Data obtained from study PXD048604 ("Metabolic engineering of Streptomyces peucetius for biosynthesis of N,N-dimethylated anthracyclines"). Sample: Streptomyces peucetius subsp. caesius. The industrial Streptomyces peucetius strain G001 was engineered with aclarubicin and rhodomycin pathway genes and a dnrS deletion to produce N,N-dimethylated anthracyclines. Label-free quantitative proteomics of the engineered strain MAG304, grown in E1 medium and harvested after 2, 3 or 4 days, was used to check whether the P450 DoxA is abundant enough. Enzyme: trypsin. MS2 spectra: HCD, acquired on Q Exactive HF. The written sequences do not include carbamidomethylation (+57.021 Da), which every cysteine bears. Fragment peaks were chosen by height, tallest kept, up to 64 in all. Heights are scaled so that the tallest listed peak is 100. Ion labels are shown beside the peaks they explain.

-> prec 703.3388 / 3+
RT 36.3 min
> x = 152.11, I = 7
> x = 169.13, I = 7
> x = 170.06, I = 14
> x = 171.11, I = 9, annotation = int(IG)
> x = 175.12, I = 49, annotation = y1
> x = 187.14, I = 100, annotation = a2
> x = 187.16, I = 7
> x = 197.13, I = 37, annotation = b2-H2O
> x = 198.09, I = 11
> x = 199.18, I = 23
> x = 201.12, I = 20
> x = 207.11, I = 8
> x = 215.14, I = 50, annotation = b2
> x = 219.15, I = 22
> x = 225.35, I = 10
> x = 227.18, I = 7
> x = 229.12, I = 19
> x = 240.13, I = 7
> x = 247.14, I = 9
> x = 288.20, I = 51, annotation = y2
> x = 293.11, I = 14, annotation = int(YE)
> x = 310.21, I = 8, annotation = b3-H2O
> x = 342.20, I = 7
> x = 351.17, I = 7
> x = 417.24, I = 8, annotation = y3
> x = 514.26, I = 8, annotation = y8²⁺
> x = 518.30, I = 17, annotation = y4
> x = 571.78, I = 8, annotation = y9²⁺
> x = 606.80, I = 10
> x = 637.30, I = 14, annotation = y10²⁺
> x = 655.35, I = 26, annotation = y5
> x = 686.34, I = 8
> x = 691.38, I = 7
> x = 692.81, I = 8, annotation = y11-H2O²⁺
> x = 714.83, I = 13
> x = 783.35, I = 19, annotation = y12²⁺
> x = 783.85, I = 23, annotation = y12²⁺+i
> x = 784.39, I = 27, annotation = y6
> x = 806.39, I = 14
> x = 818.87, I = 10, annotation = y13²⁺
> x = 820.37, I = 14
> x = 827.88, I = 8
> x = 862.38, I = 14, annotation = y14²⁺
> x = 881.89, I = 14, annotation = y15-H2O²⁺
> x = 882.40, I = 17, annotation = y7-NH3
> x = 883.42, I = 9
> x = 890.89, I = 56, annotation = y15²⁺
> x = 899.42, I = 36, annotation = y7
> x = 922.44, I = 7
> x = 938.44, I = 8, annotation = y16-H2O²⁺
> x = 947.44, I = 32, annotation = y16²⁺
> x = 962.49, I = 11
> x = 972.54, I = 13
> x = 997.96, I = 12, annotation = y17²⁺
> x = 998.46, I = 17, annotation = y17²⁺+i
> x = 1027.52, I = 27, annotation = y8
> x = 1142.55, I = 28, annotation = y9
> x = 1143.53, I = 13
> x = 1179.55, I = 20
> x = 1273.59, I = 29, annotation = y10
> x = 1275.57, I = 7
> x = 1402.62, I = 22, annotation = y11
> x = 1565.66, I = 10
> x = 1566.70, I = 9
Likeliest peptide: ITIGSAYEMDKDEHTEIR (confidence 0.99)
Modifications: none
Theoretical neutral mass: 2106.9892 Da
Intensity explained: 69%
Cleavages seen: 17 of 17
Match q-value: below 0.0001